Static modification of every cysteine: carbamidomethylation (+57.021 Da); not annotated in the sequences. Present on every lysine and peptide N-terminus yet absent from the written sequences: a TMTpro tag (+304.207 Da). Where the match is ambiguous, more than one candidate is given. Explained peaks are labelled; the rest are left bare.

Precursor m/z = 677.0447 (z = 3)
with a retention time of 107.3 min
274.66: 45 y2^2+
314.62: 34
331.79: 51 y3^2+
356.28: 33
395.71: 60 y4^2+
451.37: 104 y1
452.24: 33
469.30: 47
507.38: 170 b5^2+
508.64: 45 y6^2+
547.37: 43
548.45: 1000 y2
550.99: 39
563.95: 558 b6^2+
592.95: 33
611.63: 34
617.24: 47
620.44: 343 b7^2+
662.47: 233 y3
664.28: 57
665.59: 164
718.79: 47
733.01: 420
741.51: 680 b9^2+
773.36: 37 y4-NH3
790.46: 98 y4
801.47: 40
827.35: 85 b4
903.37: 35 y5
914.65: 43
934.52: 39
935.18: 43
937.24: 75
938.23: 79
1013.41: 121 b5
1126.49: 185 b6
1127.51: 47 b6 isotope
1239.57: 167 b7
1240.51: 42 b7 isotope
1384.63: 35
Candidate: NMYNWLLQNPK
Reliability: 99%
Other contenders: nothing close
Formula: C81[13C]14H147N19[15N]4O23S; Theoretical neutral mass: 2028.1112 Da; Explained intensity: 75%; From protein: Auxilin (Dnajc6, Q80TZ3); Neutral mass: 2028.112 Da

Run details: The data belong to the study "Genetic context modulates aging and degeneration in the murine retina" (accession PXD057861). organism=Mus musculus. Sample conditions: material: retina; mixed conditions: nine mouse strains at 4, 12 and 18 months, both sexes, plus pooled carrier channel. Digest: trypsin. MS/MS on Orbitrap Eclipse, fragmentation by CID. Fragments were measured at unit resolution, so match them within 0.5 m/z.